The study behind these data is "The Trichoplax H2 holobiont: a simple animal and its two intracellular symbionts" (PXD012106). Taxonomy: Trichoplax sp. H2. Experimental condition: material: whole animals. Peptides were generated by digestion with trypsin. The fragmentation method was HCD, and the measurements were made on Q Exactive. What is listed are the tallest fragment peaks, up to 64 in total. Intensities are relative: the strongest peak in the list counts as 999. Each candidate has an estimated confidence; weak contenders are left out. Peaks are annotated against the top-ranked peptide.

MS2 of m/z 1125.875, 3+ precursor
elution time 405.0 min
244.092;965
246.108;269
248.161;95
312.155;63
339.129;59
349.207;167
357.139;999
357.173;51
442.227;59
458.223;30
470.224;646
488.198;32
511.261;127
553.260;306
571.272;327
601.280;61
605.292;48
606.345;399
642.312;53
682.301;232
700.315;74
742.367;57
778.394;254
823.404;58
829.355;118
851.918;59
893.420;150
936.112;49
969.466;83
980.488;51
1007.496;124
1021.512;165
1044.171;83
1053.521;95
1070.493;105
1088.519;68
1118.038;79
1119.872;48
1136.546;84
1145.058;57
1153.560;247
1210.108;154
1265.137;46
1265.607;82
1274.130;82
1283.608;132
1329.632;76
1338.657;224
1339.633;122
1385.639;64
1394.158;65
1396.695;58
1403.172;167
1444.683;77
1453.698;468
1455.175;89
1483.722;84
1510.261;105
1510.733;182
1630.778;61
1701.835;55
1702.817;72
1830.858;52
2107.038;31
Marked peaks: 244.092 DQ internal; 248.161 y_2; 339.129 b_3-18; 349.207 y_3; 357.139 b_3; 357.173 DQL internal; 442.227 a_4; 458.223 DQLT internal; 470.224 b_4; 488.198 TEEQ internal; 511.261 y_10^2; 553.260 b_5-18; 571.272 b_5; 606.345 y_6; 642.312 y_12^2; 682.301 b_6-18; 700.315 b_6; 742.367 y_14^2; 778.394 y_8; 829.355 b_7; 893.420 y_9; 1021.512 y_10; 1053.521 y_19^2; 1070.493 b_9; 1118.038 y_20^2; 1119.872 precursor-18^3; 1136.546 y_11; 1145.058 y_21-17^2; 1153.560 y_21^2; 1210.108 y_22^2; 1265.137 y_23-18^2; 1265.607 y_12-18; 1274.130 y_23^2; 1283.608 y_12; 1329.632 y_24-18^2; 1338.657 y_24^2; 1385.639 b_24^2; 1394.158 y_25-18^2; 1396.695 y_13; 1403.172 y_25^2; 1444.683 y_26-18^2; 1453.698 y_26^2; 1483.722 y_14; 1630.778 y_15; 1701.835 y_16; 1830.858 y_17
Best match: [+42.0106]-ADQLTEEQIAEFKEAFSLFDKDGDGSITTK (confidence 0.99)
Mods: acetylation on the N-terminus; Monoisotopic mass: 3374.6042 Da; Neutral mass: 3374.603 Da; Residues whose order the peaks leave open: A1-Q3, F12-K13, G23-D24, G25-I27, T29-K30